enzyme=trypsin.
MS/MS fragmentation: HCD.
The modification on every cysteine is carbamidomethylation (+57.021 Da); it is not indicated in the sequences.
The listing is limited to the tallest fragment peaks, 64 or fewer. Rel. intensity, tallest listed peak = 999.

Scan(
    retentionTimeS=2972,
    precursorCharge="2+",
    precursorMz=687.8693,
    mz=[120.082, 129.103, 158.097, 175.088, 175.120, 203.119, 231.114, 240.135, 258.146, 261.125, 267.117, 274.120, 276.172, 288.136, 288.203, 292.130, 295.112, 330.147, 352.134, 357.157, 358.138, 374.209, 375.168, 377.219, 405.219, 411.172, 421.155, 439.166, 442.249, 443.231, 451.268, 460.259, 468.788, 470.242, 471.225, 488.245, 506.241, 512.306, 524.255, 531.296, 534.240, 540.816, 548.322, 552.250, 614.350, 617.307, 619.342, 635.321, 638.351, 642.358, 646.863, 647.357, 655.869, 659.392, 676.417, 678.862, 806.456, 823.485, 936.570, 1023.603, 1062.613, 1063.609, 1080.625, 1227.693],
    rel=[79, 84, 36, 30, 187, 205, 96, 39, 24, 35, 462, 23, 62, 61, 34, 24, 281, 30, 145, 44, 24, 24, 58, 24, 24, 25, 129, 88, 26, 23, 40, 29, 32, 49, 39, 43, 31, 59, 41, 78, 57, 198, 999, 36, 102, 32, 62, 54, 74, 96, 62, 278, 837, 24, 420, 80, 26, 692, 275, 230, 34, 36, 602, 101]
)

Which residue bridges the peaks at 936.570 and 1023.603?
Difference 87.033, in line with serine (S) (residue mass 87.032).

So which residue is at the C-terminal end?
Arginine, written R.

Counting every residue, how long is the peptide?
A total of 11 residues.

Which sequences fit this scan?
1. M(+15.99)FGSLFKPYIR | firm, 99%

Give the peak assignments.
y1 = 175.120; y2 = 288.203; y3 = 451.268; y4 = 548.322; y5 = 676.417; y6 = 823.485; y7 = 936.570; y7^2 = 468.788; y8 = 1023.603; y8^2 = 512.306; y9 = 1080.625; y9^2 = 540.816; y10 = 1227.693; y10^2 = 614.350; b2 = 295.112; b3 = 352.134; b4 = 439.166; b5 = 552.250; y4-NH3 = 531.296; y5-NH3 = 659.392; y6-NH3 = 806.456; y9-H2O = 1062.613; b2-CH4SO = 231.114; b3-CH4SO = 288.136; b4-CH4SO = 375.168; b4-H2O = 421.155; b5-H2O = 534.240; b6-CH4SO = 635.321; a2 = 267.117; a4 = 411.172; a5 = 524.255; prec-CH4SO^2 = 655.869; prec-H2O^2 = 678.862; int. GSL-H2O = 240.135; int. GSL = 258.146; int. PY = 261.125; int. FGS-H2O = 274.120; int. FK = 276.172; int. FGS = 292.130; int. PYI = 374.209; imm. F = 120.082; y9-H2O isotope = 1063.609

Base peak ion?
m/z 548.322 represents y4, namely the last 4 residues (PYIR), charge 1+.